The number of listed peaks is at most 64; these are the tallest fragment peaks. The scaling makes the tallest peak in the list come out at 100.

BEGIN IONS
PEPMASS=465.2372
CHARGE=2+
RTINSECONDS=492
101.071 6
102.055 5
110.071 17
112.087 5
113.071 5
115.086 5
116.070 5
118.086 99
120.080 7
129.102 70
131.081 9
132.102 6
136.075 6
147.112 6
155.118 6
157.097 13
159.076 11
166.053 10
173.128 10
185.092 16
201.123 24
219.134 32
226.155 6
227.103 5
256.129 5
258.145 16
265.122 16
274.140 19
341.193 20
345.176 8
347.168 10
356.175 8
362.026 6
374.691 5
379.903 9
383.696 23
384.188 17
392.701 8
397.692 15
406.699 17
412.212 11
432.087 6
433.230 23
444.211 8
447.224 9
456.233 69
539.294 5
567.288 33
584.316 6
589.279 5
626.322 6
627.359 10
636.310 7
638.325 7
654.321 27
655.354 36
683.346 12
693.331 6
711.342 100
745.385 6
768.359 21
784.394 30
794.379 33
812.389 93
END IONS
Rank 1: SPRPESGTV (confidence 99%)
Modified residues: none
Formula: C38H64N12O15
Error: -1.7 ppm
Explained intensity: 64%
Bond coverage: 6 of 8
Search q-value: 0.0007
Protein match: Exonuclease 1 (EXO1, Q9UQ84)
Order not shown by the fragments: S1-P2, P4-E5
Marked peaks: immonium E (102.055); immonium R-17 (112.087); y1 (118.086); internal-GT-28 (131.081); a2 (157.097); internal-GT (159.076); b2 (185.092); y2-18 (201.123); y2 (219.134); internal-PE (227.103); y3-18 (258.145); b3 (341.193); y4-18 (345.176); b7-18^2 (347.168); b7^2 (356.175); b8-18^2 (397.692); b8^2 (406.699); prec-18^2 (456.233); a5 (539.294); b5 (567.288); y6 (589.279); a6 (626.322); b6-18 (636.310); b6 (654.321); a7 (683.346); b7-18 (693.331); b7 (711.342); y7 (745.385); a8 (784.394); b8-18 (794.379); b8 (812.389)

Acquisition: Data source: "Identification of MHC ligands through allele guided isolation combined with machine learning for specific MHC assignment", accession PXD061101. Source organism: Homo sapiens. Sample conditions: strain: LP-1; material: cell line MHC class I immunopeptides; extract: 50% acetonitrile C18 elution. Peptides analyzed as is, no protease digest. Precursors were fragmented using HCD; instrument: Q Exactive.